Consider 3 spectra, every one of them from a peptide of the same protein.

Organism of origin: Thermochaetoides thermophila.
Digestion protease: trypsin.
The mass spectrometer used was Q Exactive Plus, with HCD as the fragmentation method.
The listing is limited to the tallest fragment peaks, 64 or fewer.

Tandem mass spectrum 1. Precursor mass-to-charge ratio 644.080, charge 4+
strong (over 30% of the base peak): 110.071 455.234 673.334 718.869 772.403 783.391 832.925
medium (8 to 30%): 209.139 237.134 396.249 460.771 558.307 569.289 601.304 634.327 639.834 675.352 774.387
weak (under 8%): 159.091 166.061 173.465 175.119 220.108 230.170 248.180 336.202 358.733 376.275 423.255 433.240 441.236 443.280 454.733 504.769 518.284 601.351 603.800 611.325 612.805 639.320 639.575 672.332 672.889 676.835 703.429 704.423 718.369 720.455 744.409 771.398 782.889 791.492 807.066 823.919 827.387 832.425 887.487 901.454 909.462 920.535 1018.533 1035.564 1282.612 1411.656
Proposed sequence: (tmt)-GGVDDVHVESAGWDEASTK(tmt)R
Conf.: 0.99
Identified fragments: 110.07 imm(H) | 159.09 imm(W) | 175.12 y1 | 209.14 VH-CO internal | 230.17 intact tag | 237.13 VH internal | 336.20 VHV internal | 396.25 y5^2 | 443.28 b3 | 455.23 b7^2 | 460.77 y6^2 | 504.77 b8^2 | 518.28 y7^2 | 558.31 b4 | 569.29 b9^2 | 601.30 y14^3 | 603.80 b10-H2O^2 | 611.33 y8^2 | 612.81 b10^2 | 634.33 y15^3 | 639.32 b11-H2O^2 | 639.58 parent-H2O^4 | 639.83 y9^2 | 673.33 b5 | 675.35 y10^2 | 676.84 b12^2 | 703.43 y4-NH3 | 718.87 y11^2 | 720.46 y4 | 744.41 a6 | 772.40 b6 | 774.39 y12-H2O^2 | 783.39 y12^2 | 791.49 y5 | 823.92 y13-H2O^2 | 827.39 b14^2 | 832.93 y13^2 | 901.45 y14^2 | 909.46 b7 | 920.54 y6 | 1018.53 y7-NH3 | 1035.56 y7

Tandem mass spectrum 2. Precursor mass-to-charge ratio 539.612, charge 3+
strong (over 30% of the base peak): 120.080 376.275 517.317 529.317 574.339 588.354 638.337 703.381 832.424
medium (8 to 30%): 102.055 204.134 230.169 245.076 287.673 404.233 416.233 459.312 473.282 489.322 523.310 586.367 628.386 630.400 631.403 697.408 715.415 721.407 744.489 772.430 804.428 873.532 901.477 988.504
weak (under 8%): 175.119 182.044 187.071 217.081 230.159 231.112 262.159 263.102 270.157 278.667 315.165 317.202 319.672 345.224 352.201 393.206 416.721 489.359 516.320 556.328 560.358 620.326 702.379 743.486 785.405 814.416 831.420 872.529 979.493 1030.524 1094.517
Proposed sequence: (tmt)-SSLADEFDM(ox)K(tmt)
Conf.: 0.99
Identified fragments: 102.06 imm(E) | 120.08 imm(F) | 187.07 AD internal | 217.08 DE-CO internal | 230.16 y2-CH4SO^2 | 230.17 intact tag | 245.08 DE internal | 262.16 y2^2 | 263.10 FD internal | 287.67 y3-CH4SO^2 | 317.20 b1 | 319.67 y3^2 | 376.28 y1 | 393.21 y4^2 | 404.23 b2 | 459.31 y2-CH4SO | 489.32 a3 | 517.32 b3 | 523.31 y2 | 560.36 a4 | 574.34 y3-CH4SO | 588.35 b4 | 620.33 y3-H2O | 638.34 y3 | 703.38 b5 | 721.41 y4-CH4SO | 785.41 y4 | 804.43 a6 | 814.42 b6-H2O | 832.42 b6 | 979.49 b7 | 1094.52 b8
Apparently also in the isolation window: (tmt)-ADLVSEGELQAVR [z=3] - 175.12 y1 | 345.22 y3 | 416.23 b2 | 473.28 y4 | 529.32 b3 | 586.37 y5 | 628.39 b4 | 715.42 b5 | 772.43 y7 | 901.48 b7 | 988.50 y9 | 1030.52 b8

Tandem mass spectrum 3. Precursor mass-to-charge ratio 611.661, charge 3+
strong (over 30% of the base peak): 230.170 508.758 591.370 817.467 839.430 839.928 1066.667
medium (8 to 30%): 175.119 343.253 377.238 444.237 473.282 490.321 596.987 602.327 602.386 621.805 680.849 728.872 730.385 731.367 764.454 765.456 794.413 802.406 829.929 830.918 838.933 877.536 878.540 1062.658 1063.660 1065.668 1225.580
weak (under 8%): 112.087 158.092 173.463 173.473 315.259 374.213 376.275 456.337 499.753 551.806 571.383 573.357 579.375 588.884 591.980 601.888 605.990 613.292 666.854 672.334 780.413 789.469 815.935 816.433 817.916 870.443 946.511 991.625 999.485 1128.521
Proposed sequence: (tmt)-FLTPEEREEVQAR
Conf.: 0.99
Identified fragments: 112.09 imm(R-NH3) | 158.09 y1-NH3 | 175.12 y1 | 230.17 intact tag | 374.21 y3 | 377.24 b1 | 444.24 y7^2 | 473.28 y4 | 490.32 b2 | 499.75 y8-H2O^2 | 508.76 y8^2 | 551.81 b7^2 | 573.36 b3-H2O | 591.37 b3 | 602.33 y5 | 605.99 parent-NH3^3 | 613.29 y10-NH3^2 | 621.81 y10^2 | 672.33 y11^2 | 680.85 b9^2 | 728.87 y12^2 | 730.39 b10^2 | 731.37 y6 | 789.47 a5 | 794.41 b11^2 | 817.47 b5 | 829.93 b12^2 | 870.44 y7-NH3 | 946.51 b6 | 999.49 y8-NH3 | 1128.52 y9-NH3 | 1225.58 y10-NH3

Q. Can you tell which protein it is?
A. Putative nicotinamide mononucleotide transmembrane transporter protein (CTHT_0050380, G0SD11, Chaetomium thermophilum).

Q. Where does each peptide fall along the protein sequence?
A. GGVDDVHVESAGWDEASTKR (29-48), FLTPEEREEVQAR (249-261), SSLADEFDMK (267-276).

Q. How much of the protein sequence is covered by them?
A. Of the 505 residues in the protein, the peptides cover 43, or 9%.